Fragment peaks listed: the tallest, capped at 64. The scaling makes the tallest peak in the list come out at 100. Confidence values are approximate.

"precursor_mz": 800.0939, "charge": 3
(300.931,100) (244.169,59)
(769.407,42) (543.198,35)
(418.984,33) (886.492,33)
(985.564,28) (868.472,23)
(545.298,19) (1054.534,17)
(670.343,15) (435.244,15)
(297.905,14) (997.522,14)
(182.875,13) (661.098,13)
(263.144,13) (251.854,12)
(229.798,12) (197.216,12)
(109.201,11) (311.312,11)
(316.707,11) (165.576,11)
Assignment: HTVFGQVVEGMDLVDLISDVPK
ID confidence: 0.90
Modifications: none; Elemental formula: C107H172N26O34S; Calculated mass: 2397.2250 Da; Explained intensity: 47%; Backbone bonds with an ion: 9 of 21; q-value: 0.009; Protein match: Peptidyl-prolyl cis-trans isomerase (BTBSAS_220004, A0A1D2LSK3)
What each peak is:
(300.931,100)(?) (244.169,59)(y2)
(769.407,42)(b7) (543.198,35)(?)
(418.984,33)(?) (886.492,33)(y8)
(985.564,28)(y9) (868.472,23)(b8)
(545.298,19)(y5) (1054.534,17)(b10)
(670.343,15)(b6) (435.244,15)(y8-NH3^2)
(297.905,14)(?) (997.522,14)(b9)
(182.875,13)(?) (661.098,13)(?)
(263.144,13)(?) (251.854,12)(?)
(229.798,12)(?) (197.216,12)(?)
(109.201,11)(?) (311.312,11)(?)
(316.707,11)(?) (165.576,11)(?)

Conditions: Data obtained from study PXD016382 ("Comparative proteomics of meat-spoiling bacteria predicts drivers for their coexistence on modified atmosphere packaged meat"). Conditions of this sample: material: bacterial cells; medium: meat simulation medium; time: exponential growth phase. Enzyme: trypsin. Fragmentation: HCD; instrument: Q Exactive HF-X.